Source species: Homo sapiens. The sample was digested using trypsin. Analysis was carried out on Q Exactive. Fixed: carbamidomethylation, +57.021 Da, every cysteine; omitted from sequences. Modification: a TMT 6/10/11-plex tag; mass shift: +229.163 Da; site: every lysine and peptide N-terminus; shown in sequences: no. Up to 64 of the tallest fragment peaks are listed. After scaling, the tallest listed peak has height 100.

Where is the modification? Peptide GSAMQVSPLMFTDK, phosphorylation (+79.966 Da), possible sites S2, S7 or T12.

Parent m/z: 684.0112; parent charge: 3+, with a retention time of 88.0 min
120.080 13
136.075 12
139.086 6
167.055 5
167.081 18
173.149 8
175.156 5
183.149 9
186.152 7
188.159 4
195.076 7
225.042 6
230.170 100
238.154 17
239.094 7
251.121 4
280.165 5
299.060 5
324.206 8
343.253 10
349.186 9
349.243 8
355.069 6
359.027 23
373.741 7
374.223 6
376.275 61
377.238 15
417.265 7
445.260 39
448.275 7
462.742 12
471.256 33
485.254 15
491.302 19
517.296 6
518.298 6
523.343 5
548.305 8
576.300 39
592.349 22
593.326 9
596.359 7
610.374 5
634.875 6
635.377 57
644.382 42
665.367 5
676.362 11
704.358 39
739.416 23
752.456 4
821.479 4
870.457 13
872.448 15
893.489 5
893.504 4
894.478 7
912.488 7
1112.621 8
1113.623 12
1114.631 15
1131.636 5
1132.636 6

b3+ at 445.260, b4+ at 576.300 and b5+ at 704.358 can be matched with the modification on S7, but not with it on S2. y3+ at 592.349, y4+ at 739.416 and y5+ at 870.457: consistent with S7, not with T12. Site = S7; peptide = GSAMQVS(ph)PLMFTDK.

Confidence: confident
Fragment matches: {"120.080": "imm F", "230.170": "whole tag", "374.223": "b2+", "376.275": "y1+", "417.265": "a3+", "445.260": "b3+", "491.302": "y2+", "548.305": "a4+", "576.300": "b4+", "592.349": "y3+", "676.362": "a5+", "704.358": "b5+", "739.416": "y4+", "870.457": "y5+", "872.448": "b7-H3PO4+"}